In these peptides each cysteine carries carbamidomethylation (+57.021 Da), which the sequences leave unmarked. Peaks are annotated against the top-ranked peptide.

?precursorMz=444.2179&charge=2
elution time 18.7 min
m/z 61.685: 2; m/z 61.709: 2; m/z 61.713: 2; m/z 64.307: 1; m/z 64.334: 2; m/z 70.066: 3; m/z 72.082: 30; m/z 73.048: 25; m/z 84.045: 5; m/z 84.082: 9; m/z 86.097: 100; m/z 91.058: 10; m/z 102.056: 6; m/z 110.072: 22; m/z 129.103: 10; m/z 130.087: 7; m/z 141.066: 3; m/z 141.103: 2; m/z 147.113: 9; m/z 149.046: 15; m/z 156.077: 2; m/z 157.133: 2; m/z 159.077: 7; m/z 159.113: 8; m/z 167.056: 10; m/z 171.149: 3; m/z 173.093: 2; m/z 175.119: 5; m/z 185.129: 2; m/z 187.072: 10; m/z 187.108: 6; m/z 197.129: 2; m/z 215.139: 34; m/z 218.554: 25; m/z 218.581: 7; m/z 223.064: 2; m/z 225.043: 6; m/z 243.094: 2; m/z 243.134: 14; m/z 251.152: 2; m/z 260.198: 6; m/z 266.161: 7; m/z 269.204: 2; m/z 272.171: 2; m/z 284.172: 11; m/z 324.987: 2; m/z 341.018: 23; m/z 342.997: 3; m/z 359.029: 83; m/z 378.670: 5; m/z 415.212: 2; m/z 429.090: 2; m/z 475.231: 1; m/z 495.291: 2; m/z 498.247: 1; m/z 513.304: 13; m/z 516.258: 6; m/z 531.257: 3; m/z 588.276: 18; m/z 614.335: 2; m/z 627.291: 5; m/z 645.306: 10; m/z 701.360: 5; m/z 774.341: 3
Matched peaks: imm(E-H2O) (84.045), imm(K-NH3) (84.082), imm(L/I) (86.097), imm(E) (102.056), imm(H) (110.072), y1-H2O (129.103), y1-NH3 (130.087), y1 (147.113), a2 (215.139), b2 (243.134), y2-H2O (266.161), y2 (284.172), y6-H2O^2 (378.670), y3 (415.212), y4-H2O (498.247), y4 (516.258), y5-H2O (627.291), y5 (645.306), y6 (774.341)
ID: LEETMHK
Reliability: 0.99
PTMs: none
Molecular formula: C37H62N10O13S
Mass error: -0.7 ppm
Bonds covered: 6 of 6
Residues whose order the peaks leave open: none

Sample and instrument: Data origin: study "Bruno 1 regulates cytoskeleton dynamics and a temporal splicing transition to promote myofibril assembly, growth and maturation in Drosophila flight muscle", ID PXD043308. The sample was taken from Drosophila melanogaster. Sample conditions: material: flight muscle. Digestion was done with trypsin. Instrument used: Q Exactive HF. Fragmentation used: HCD.